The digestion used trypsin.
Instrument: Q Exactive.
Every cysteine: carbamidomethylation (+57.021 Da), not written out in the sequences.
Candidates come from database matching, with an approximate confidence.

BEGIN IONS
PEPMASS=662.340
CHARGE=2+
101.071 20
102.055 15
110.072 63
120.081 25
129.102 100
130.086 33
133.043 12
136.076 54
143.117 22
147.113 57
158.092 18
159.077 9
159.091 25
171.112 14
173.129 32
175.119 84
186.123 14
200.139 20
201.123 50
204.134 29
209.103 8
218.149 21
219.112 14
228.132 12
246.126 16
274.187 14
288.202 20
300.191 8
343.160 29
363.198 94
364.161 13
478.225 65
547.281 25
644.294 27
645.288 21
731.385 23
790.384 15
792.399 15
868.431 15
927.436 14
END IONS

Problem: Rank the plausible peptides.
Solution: INDLHAQWQAK (confidence 99%)

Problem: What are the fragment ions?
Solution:
  129.102 y1-H2O
  110.072 Imm-H
  147.113 y1
  201.123 y2-NH3
  130.086 y1-NH3
  343.160 b3
  159.091 Imm-W
  731.385 y6
  218.149 y2
  200.139 a2
  101.071 Imm-Q
  792.399 b7
  868.431 y7
  228.132 b2

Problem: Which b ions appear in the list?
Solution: b2, b3 and b7.

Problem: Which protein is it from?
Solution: serine--tRNA ligase (NCU09594, Q7SBY2), residues 105 to 115.

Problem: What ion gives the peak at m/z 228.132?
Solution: m/z 228.132 is due to b2, that is, the first 2 residues (IN), charge 1+.

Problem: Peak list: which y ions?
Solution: y1, y2, y6 and y7.